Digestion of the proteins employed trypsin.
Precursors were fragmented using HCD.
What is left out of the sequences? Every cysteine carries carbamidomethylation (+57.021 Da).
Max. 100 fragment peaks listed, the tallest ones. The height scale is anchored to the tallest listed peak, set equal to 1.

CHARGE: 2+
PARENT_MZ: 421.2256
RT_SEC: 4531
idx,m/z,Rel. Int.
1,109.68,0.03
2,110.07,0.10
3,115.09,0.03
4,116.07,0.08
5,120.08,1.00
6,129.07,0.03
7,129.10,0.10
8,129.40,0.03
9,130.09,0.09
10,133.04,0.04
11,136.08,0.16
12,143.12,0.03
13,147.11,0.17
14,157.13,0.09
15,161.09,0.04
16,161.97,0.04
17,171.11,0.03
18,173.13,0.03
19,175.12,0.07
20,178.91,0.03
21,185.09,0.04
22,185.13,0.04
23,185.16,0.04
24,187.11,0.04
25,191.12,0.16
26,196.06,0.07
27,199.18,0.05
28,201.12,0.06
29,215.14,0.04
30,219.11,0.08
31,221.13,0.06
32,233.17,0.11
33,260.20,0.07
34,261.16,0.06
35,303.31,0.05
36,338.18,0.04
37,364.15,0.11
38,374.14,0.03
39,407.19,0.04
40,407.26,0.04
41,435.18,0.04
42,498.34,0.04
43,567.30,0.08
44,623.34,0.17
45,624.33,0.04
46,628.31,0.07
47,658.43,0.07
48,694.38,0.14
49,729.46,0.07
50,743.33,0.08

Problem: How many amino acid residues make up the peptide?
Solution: The peptide is 7 residues long.

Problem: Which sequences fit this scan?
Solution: {"FATDFIK": "strong"}

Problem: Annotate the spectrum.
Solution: 120.08 immonium F, 129.10 y1-H2O, 130.09 y1-NH3, 147.11 y1, 191.12 a2, 219.11 b2, 233.17 int(FI-CO), 260.20 y2, 261.16 int(FI), 364.15 int(TDF), 407.19 a4, 407.26 y3, 435.18 b4, 623.34 y5, 694.38 y6

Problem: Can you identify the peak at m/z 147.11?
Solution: Peak at m/z 147.11, assigned y1: the last residue (K), charge 1+.

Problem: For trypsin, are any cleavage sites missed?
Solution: None.

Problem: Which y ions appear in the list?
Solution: y1, y2, y3, y5 and y6.